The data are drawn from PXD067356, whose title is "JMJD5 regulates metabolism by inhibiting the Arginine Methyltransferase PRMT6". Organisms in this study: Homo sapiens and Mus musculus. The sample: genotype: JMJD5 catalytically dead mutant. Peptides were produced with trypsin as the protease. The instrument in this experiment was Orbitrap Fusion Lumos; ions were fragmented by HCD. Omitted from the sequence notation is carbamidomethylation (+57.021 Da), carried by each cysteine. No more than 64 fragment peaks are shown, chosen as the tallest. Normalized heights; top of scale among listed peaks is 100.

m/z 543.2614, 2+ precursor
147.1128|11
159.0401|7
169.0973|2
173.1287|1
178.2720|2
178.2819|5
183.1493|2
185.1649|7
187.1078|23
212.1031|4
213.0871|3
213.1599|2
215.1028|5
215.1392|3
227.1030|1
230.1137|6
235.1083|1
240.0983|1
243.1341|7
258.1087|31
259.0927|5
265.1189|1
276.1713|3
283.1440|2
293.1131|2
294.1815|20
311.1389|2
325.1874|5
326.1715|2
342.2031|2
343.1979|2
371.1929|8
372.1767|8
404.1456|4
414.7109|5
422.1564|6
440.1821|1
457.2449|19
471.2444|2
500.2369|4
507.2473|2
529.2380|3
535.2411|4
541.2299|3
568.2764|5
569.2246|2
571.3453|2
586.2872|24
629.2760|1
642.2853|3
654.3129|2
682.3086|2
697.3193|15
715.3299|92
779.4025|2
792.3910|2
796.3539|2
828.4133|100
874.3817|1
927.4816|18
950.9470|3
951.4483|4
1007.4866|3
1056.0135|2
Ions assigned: 147.1128 is y1, 294.1815 is y2, 457.2449 is y3, 586.2872 is y4, 715.3299 is y5, 828.4133 is y6, 414.7109 is y6++, 927.4816 is y7, 159.0401 is b1, 258.1087 is b2, 371.1929 is b3, 500.2369 is b4, 629.2760 is b5, 276.1713 is y2-H2O, 568.2764 is y4-H2O, 697.3193 is y5-H2O, 240.0983 is b2-H2O, 230.1137 is a2, 343.1979 is a3, 185.1649 is internal VI-CO, 213.1599 is internal VI, 215.1392 is internal IE-CO, 243.1341 is internal IE, 259.0927 is internal EE, 265.1189 is internal EY-CO, 283.1440 is internal YF-CO, 293.1131 is internal EY, 311.1389 is internal YF, 342.2031 is internal VIE, 372.1767 is internal IEE, 404.1456 is internal EEY-H2O, 422.1564 is internal EEY, 440.1821 is internal EYF, 471.2444 is internal VIEE, 535.2411 is internal IEEY, 569.2246 is internal EEYF
First choice: (carb)-DVIEEYFK 90%
Modified residues: carbamylation on the N-terminus; Formula: C50H72N10O17; Error: +0.5 ppm; Share of listed intensity explained: 82%; Cleavages seen: 7 of 7; Measured neutral mass: 1084.508 Da